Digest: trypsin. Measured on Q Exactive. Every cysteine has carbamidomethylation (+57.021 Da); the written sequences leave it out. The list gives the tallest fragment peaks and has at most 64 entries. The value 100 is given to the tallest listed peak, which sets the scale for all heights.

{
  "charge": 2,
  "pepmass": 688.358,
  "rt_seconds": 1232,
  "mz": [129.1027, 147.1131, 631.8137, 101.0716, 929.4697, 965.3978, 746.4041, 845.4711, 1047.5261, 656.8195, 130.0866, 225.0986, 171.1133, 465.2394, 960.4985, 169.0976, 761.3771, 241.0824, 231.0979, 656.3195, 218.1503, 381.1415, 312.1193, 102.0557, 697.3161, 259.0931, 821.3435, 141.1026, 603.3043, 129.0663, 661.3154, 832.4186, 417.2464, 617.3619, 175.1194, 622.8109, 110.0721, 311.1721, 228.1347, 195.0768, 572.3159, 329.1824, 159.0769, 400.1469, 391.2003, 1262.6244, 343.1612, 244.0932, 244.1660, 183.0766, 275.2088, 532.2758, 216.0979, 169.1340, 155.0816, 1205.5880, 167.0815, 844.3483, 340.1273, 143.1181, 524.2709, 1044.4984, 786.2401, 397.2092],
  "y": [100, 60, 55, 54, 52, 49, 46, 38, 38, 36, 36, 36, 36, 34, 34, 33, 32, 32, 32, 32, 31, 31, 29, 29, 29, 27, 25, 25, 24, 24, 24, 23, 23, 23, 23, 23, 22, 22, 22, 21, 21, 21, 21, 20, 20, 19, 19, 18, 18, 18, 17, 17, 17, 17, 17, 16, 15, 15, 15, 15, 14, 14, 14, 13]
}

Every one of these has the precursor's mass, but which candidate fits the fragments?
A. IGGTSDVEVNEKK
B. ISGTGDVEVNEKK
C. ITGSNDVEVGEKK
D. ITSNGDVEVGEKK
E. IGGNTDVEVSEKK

Option A. Matches (b and y ions) = 14 for A, 8 for B, 4 for C, 5 for D and 8 for E.

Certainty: 99%
Labelled peaks: 102.06 is immonium E, 129.10 is y1-H2O, 130.09 is y1-NH3, 143.12 is a2, 147.11 is y1, 171.11 is b2, 216.10 is int(GGT), 228.13 is b3, 275.21 is y2, 311.17 is b4-H2O, 329.18 is b4, 343.16 is int(EVN), 524.27 is y9++, 603.30 is y11++, 617.36 is y5, 622.81 is y12-H2O++, 631.81 is y12++, 746.40 is y6, 845.47 is y7, 960.50 is y8, 1047.53 is y9, 1262.62 is y12